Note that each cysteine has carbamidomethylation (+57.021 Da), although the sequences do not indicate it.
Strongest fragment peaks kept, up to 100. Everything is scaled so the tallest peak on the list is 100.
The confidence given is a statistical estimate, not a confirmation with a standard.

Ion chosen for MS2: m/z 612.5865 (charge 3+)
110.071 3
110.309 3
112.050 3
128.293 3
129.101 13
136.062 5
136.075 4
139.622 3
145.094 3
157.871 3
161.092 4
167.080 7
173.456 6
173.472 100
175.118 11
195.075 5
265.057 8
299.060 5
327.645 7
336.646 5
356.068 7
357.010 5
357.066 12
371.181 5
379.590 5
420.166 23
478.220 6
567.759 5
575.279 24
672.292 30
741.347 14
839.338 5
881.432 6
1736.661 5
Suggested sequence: TSSKESS(ph)PIPS(ph)PTSDR, probability 0.50 or TSSKES(ph)SPIPS(ph)PTSDR, probability 0.10 or TS(ph)SKESSPIPS(ph)PTSDR, probability 0.10 or TSS(ph)KESSPIPS(ph)PTSDR, probability 0.10
Same sequence; the site is what is uncertain.
Source protein: Spectrin beta chain, non-erythrocytic 1 (SPTBN1, Q01082) | Location: 2159-2174 | Organism: Homo sapiens | Measured neutral mass: 1834.738 Da
Fragment assignments (top candidate):
* 161.092 = a2
* 175.118 = y1
* 371.181 = y7-H3PO4++
* 420.166 = y7++
* 478.220 = y4
* 575.279 = y5
* 741.347 = y7-H3PO4
* 839.338 = y7

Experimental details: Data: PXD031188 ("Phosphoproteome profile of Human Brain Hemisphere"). The analysed material came from Homo sapiens. Conditions of this sample: material: brain, frontal cortex; hemisphere: left; extract: TiO2 phosphopeptide enrichment. Peptides were produced with trypsin as the protease. For these measurements the instrument was Orbitrap Fusion and fragmentation was done by HCD.